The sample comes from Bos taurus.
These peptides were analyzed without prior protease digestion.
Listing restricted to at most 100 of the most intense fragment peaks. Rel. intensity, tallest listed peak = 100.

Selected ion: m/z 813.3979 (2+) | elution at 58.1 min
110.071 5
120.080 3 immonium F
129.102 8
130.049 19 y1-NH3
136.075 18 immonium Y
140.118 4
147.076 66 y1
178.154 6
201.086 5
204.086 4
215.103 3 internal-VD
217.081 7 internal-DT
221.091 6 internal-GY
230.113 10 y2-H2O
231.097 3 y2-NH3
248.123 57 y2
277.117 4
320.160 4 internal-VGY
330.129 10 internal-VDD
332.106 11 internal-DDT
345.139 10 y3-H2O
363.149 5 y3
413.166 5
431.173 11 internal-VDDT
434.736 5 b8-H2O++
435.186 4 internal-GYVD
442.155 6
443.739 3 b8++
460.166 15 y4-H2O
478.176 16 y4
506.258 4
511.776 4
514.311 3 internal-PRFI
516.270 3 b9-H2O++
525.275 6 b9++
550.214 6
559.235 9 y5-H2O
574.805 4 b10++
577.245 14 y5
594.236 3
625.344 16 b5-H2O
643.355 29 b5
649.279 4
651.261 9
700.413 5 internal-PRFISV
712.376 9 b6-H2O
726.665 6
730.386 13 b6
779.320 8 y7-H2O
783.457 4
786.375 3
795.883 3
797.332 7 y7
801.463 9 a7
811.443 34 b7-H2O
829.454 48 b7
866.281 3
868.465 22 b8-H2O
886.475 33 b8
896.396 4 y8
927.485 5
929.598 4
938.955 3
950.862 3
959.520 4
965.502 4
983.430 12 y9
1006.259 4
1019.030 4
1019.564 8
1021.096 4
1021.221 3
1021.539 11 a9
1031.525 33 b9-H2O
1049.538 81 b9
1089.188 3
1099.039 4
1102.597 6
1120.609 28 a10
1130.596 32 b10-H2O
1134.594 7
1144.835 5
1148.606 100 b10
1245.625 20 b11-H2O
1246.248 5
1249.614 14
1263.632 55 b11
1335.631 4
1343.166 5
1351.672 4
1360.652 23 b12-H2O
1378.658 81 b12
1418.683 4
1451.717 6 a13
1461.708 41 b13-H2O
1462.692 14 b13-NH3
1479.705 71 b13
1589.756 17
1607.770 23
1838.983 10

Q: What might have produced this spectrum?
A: EPRFISVGYVDDTQ - 0.99

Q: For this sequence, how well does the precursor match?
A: Expected m/z 813.3939; deviation +4.9 ppm.

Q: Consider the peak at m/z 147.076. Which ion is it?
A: Assignment for m/z 147.076: y1, i.e. the last residue (Q), charge 1+.

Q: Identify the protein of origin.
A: Major histocompatibility complex, class I, A (BoLA, A0A3Q1M0A3), residues 146 to 159; the same sequence is also encoded elsewhere (other genes: 26).

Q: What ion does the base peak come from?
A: m/z 1148.606 is due to b10, that is, the first 10 residues (EPRFISVGYV), charge 1+.